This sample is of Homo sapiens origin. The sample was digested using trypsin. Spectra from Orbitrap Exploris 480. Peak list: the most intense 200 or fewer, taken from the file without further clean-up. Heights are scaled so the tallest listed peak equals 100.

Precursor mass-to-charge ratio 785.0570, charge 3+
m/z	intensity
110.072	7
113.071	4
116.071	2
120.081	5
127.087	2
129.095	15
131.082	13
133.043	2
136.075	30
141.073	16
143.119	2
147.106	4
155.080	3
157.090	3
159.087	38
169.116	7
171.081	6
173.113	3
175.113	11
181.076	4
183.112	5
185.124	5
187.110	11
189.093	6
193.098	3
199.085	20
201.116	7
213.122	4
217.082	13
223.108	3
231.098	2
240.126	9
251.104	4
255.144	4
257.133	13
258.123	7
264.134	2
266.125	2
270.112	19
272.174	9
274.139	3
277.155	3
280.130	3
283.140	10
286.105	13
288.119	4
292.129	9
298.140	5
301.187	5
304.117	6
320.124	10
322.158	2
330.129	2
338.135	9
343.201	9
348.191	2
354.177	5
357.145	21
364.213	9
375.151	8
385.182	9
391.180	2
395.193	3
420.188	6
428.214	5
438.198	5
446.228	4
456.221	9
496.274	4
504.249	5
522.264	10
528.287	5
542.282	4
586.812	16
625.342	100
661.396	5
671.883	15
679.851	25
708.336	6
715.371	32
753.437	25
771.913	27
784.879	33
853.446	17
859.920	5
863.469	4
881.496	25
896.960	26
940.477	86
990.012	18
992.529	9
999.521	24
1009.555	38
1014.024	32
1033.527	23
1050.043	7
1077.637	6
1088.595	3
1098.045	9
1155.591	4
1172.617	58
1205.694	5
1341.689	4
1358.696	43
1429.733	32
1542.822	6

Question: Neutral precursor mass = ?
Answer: Mass (neutral) 2352.149 Da, computed as (m/z − 1.00728) × 3.

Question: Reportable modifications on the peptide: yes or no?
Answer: Yes, this peptide has deamidation on Q3.

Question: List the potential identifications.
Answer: ASQ(+0.98)SVSSYLAWYQQKPGQAPR
How sure: 98%

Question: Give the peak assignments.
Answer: y6 625.34; y16^2 940.48; y10 1172.62; y11 1358.70; y9 1009.56; y12^2 715.37; y12 1429.73; Y immonium 136.08; y13^2 771.91; y15^2 896.96; y11^2 679.85; y8 881.50; y7 753.44; y18^2 1033.53; y17^2 990.01; y14^2 853.45; y10^2 586.81; SQ(+0.98) internal 217.08; a2 131.08; SV internal 187.11; SSY-H2O internal 320.12; PGQ internal 283.14; YQ internal 292.13; y19^2 1098.05; y2 272.17; SSY internal 338.14; y9-NH3 992.53; b4 375.15; AW internal 258.12; YQQ internal 420.19; y13 1542.82; PGQA internal 354.18; y5 528.29; y10-NH3 1155.59; SY internal 251.10; b3 288.12; y2-NH3 255.14; PG internal 155.08; SVS internal 274.14; YL internal 277.16; SY-CO internal 223.11; YLA internal 348.19; YQ-CO internal 264.13; PG-CO internal 127.09

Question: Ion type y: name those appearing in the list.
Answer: y2, y5, y6, y7, y8, y9, y10, y11, y12, y13, y14, y15, y16, y17, y18 and y19.

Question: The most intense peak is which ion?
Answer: m/z 625.342 = y6; the last 6 residues (PGQAPR), charge 1+.

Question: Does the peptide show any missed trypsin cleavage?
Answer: No.